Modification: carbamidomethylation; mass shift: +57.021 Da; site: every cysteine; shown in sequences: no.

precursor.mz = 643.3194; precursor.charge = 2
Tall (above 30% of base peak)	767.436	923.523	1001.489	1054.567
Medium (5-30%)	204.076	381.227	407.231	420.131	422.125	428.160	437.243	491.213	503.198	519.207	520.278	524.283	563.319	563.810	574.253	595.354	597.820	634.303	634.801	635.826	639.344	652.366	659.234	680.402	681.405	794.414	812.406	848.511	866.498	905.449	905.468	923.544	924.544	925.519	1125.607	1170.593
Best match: CAMGVSSVIHPK - very strong, 99%
Formula: C54H92N16O16S2 | Theoretical neutral mass: 1284.6319 Da | Precursor mass error: -5.9 ppm | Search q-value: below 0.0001 | Source protein: Oxygen-dependent coproporphyrinogen-III oxidase, mitochondrial (CPOX, P36551) | Location: 239-250 | Species: Homo sapiens | Neutral mass: 1284.624 Da | Order taken from the database: S7-I9, H10-K12
Marked peaks: 767.44 [y7]; 1054.57 [y10]; 923.52 [y9]; 866.50 [y8]; 634.80 [precursor-17^2]; 519.21 [b5]; 381.23 [y3]; 204.08 [a2]; 420.13 [b4]; 563.32 [y11^2]; 680.40 [y6]; 1125.61 [y11]; 634.30 [precursor-18^2]; 848.51 [y8-18]

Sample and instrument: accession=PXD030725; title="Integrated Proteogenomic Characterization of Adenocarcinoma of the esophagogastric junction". The sample was prepared from Homo sapiens. Recorded for this sample: material: esophagogastric junction tissue. Enzyme: trypsin. Source instrument: autoflex.